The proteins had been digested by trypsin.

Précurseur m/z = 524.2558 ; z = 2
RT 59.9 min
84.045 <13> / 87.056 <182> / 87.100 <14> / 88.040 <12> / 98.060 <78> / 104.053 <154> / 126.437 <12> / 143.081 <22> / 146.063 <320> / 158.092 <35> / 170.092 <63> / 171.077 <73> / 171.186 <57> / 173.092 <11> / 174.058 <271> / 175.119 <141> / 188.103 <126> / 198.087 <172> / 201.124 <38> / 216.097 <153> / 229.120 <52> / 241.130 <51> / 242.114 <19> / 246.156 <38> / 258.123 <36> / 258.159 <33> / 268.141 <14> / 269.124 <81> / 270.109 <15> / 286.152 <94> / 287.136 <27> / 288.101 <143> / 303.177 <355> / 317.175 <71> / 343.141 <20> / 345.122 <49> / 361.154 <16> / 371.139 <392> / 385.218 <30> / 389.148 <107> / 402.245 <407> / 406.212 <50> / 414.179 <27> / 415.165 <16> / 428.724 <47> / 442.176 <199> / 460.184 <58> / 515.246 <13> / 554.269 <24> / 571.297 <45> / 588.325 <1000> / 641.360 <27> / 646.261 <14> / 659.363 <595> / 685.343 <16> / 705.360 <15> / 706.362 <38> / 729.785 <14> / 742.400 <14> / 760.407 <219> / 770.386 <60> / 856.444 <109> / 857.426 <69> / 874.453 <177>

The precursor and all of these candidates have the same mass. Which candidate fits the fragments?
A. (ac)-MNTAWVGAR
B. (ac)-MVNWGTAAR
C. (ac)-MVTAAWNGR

(ac)-MNTAWVGAR (A).

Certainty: secure, 99%
Peak assignments:
immonium N 87.056
immonium M 104.053
a1 146.063
y1-NH3 158.092
TA internal 173.092
b1 174.058
y1 175.119
NT-CO internal 188.103
NT-H2O internal 198.087
NT internal 216.097
y2 246.156
AW internal 258.123
NTA-H2O internal 269.124
y3-NH3 286.152
NTA internal 287.136
b2 288.101
y3 303.177
a3 361.154
b3-H2O 371.139
y4-NH3 385.218
b3 389.148
y4 402.245
y8-H2O++ 428.724
b4-H2O 442.176
b4 460.184
prec-H2O++ 515.246
y5-NH3 571.297
y5 588.325
b5 646.261
y6 659.363
y7-H2O 742.400
y7 760.407
y8-H2O 856.444
y8-NH3 857.426
y8 874.453